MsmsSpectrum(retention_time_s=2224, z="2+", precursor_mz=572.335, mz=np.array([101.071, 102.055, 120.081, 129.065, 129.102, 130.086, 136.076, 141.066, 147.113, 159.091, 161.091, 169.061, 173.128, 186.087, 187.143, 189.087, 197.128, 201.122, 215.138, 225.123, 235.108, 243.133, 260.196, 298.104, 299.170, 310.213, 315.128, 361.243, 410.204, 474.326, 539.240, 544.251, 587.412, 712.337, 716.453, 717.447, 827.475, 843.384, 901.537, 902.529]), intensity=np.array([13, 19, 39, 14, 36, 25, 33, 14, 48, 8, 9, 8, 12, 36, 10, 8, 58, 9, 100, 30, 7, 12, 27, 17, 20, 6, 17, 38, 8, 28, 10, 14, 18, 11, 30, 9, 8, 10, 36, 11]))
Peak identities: Q immonium at 101.071, a(1) at 102.055, y(1)-H2O at 129.102, y(1)-NH3 at 130.086, y(1) at 147.113, internal GQ at 186.087, a(2) at 215.138, b(2)-H2O at 225.123, b(2) at 243.133, y(2) at 260.196, internal LGQ at 299.170, internal GQE at 315.128, y(3) at 361.243, b(4)-H2O at 410.204, y(4) at 474.326, b(5)-H2O at 539.240, y(5) at 587.412, y(6) at 716.453, y(8) at 901.537
Putative IDs:
  ELGQEILTLK [almost certain]
Mods: none
Cleavages seen: 7 of 9
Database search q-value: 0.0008
Stretches of unproven order: E1-L2, G3-Q4

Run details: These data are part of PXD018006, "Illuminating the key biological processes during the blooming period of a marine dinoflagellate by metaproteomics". The sample material stems from Prorocentrum donghaiense. Conditions of this sample: material: cells (field phytoplankton); setting: coastal sea, dinoflagellate bloom area; extract: tryptic peptides, high-pH reversed-phase fraction. The digestion used trypsin. The spectra come from Q Exactive HF, and fragmentation was by HCD.